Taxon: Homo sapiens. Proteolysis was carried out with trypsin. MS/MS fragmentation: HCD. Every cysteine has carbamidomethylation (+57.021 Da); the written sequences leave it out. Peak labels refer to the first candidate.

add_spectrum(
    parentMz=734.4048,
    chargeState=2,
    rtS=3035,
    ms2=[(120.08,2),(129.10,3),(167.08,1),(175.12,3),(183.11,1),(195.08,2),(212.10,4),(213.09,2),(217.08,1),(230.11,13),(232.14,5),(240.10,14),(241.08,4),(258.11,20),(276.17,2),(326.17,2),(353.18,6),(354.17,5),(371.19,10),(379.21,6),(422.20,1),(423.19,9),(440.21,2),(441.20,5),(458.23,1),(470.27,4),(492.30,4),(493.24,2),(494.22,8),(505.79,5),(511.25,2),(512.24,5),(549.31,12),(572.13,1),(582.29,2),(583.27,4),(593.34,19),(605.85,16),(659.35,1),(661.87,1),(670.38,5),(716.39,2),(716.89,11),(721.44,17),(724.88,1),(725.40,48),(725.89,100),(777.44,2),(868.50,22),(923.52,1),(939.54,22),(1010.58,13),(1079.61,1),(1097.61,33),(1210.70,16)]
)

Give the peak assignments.
120.08 (imm F), 175.12 (y1), 230.11 (a2), 232.14 (y2), 240.10 (b2-H2O), 241.08 (b2-NH3), 258.11 (b2), 276.17 (internal FK), 353.18 (b3-H2O), 354.17 (b3-NH3), 371.19 (b3), 379.21 (y3), 440.21 (b4-H2O), 441.20 (b4-NH3), 470.27 (y8^2+), 492.30 (y4), 505.79 (y9^2+), 511.25 (b5-H2O), 512.24 (b5-NH3), 549.31 (y10^2+), 582.29 (b6-H2O), 583.27 (b6-NH3), 593.34 (y5), 605.85 (y11^2+), 670.38 (y12^2+), 721.44 (y6), 725.40 (precursor-H2O^2+), 725.89 (precursor-NH3^2+), 868.50 (y7), 939.54 (y8), 1010.58 (y9), 1079.61 (y10-H2O), 1097.61 (y10), 1210.70 (y11)

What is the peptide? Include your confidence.
1. QEISAAFKTLFGR (very high)

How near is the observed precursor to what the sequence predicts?
Theoretical m/z = 734.4014, thus error = +4.7 ppm.

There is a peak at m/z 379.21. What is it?
Peak at m/z 379.21, assigned y3: the last 3 residues (FGR), charge 1+.

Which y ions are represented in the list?
y1, y2, y3, y4, y5, y6, y7, y8, y9, y10, y11 and y12.

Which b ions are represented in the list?
b2 and b3.